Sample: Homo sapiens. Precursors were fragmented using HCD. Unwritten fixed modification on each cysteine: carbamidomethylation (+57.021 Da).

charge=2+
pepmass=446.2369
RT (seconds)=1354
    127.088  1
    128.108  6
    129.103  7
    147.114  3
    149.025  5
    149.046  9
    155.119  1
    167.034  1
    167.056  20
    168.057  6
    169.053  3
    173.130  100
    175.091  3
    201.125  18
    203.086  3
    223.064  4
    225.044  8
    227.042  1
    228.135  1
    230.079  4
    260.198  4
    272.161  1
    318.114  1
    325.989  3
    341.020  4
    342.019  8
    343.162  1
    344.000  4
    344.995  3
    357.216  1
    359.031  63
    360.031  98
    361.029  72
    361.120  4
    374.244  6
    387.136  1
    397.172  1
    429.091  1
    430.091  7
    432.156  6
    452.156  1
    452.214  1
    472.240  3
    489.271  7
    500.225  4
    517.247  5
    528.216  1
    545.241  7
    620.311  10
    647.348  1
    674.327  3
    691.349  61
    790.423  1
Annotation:
129.10 y1-18
147.11 y1
173.13 a2
201.13 b2
260.20 y2
272.16 b3
318.11 internal-AMD
343.16 internal-DNL
357.22 y3-17
361.12 internal-MDN
374.24 y3
432.16 internal-AMDN
472.24 y4-17
489.27 y4
500.23 b5-18
620.31 y5
674.33 y6-17
691.35 y6
790.42 y7
Suggested sequence: TVAMDNLK
Confidence: 99%
Monoisotopic mass: 890.4532 Da | Precursor mass error: +6.8 ppm | Explained intensity: 40% | Cleavages seen: 7 of 7 | Protein: tRNA (adenine(58)-N(1))-methyltransferase non-catalytic subunit TRM6 (TRMT6, Q9UJA5) | Species: Homo sapiens | Measured neutral mass: 890.459 Da